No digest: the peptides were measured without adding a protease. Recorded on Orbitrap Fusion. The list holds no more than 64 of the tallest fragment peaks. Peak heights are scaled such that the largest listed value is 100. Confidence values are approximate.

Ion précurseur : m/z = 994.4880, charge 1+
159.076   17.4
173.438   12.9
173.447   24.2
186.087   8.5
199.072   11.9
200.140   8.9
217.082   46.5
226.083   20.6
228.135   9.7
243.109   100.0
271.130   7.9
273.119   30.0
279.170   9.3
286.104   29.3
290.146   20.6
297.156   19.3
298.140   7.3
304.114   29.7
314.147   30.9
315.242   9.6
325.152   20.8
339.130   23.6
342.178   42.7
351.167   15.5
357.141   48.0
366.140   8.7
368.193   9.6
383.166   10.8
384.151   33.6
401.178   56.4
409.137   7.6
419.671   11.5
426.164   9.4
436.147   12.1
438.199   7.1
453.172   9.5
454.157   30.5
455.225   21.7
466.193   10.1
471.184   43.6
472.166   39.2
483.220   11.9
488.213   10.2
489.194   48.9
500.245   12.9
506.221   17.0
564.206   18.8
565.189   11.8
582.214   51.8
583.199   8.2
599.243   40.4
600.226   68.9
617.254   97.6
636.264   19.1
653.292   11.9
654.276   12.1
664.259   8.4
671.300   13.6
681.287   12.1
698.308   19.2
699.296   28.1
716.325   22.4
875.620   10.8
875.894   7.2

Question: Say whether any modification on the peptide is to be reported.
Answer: The answer is no.

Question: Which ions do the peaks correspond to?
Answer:
279.170  y2
217.082  b2
304.114  b3
489.194  b5
617.254  b6
716.325  b7
357.141  b4-H2O
471.184  b5-H2O
472.166  b5-NH3
599.243  b6-H2O
600.226  b6-NH3
698.308  b7-H2O
699.296  b7-NH3
273.119  SAN internal
314.147  ANQ internal
342.178  NQV internal
401.178  SANQ internal

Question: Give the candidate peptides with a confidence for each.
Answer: SESANQVFL (confidence 0.99)

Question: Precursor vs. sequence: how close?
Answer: The error is +4.0 ppm, given a calculated m/z of 994.4840.

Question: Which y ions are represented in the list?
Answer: y2.